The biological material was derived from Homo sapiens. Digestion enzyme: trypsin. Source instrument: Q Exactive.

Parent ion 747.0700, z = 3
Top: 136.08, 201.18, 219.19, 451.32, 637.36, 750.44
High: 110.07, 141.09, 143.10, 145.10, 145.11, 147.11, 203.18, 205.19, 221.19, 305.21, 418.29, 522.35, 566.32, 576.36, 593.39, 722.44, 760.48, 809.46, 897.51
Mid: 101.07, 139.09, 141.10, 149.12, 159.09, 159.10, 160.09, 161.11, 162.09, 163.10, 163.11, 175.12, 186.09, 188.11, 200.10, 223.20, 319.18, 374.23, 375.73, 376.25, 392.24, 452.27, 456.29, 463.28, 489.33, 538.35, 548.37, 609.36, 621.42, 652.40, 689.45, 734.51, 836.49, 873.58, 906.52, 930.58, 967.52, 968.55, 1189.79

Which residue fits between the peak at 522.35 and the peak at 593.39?
The spacing comes out at 71.04. That corresponds to alanine (A), residue mass 71.04.

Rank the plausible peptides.
(itraq8)-FNALFAQGNYSEAAK(itraq8), 99%

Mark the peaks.
451.32 y1 | 522.35 y2 | 593.39 y3 | 809.46 y5 | 566.32 b2 | 637.36 b3 | 750.44 b4 | 897.51 b5 | 968.55 b6 | 576.36 y3-17 | 609.36 a3 | 101.07 Q immonium | 136.08 Y immonium | 305.21 whole tag

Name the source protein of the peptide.
Clathrin heavy chain 1 (CLTC, Q00610), residues 368 to 382.

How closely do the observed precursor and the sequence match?
Since the calculated m/z is 747.0704, the error works out to -0.6 ppm.

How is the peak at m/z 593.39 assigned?
m/z 593.39 corresponds to y3, i.e. the last 3 residues (AAK), charge 1+.